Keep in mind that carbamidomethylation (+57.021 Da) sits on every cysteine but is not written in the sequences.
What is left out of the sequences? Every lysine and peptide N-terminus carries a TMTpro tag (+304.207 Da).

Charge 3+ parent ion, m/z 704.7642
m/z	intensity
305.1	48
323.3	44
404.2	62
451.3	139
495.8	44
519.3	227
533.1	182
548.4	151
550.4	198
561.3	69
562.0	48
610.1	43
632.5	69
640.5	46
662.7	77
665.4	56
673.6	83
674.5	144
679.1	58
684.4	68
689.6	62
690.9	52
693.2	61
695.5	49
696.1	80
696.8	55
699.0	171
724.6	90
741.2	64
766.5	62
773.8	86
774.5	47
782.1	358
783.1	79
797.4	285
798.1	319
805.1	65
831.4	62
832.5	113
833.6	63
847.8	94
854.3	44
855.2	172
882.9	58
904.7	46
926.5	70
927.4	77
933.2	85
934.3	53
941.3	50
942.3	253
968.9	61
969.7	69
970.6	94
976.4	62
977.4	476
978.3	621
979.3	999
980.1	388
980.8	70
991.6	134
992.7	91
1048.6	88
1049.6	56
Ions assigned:
451.3  y1
550.4  y2
665.4  y3
766.5  y4
991.6  y6
1048.6  y7
741.2  y8^2
797.4  y9^2
855.2  y10^2
404.2  b1
519.3  b2
632.5  b3
533.1  b4^2
610.1  b6^2
724.6  b8^2
782.1  b9^2
699.0  precursor-H2O^3
992.7  y6 13C
1049.6  y7 13C
Candidates, best first:
#1 VDLKGPQTDVK (0.99)
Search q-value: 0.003; Measured neutral mass: 2111.271 Da; Stretches of unproven order: none

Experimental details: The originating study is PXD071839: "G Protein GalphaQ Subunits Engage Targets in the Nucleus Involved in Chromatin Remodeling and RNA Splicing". Source organism: Homo sapiens. Biotin labeling (500 µM, 1 h), streptavidin pulldown, on-bead trypsin digestion, TMT10plex labeling, high-pH reversed-phase fractionation into 8 fractions; nano-LC C18 on Orbitrap Fusion with multinotch SPS-MS3; Proteome Discoverer 2.4. The sample: strain: HEK293A; material: cells; extract: streptavidin pulldown of biotinylated proteins; multiplexed conditions: Galphaq(Q209L)-TurboID, Galphaq(wild type)-TurboID, TurboID-CaaX control. Protease for the digest: trypsin. Instrument = Orbitrap Fusion; fragmentation = CID. Fragment m/z values are accurate only to about 0.5.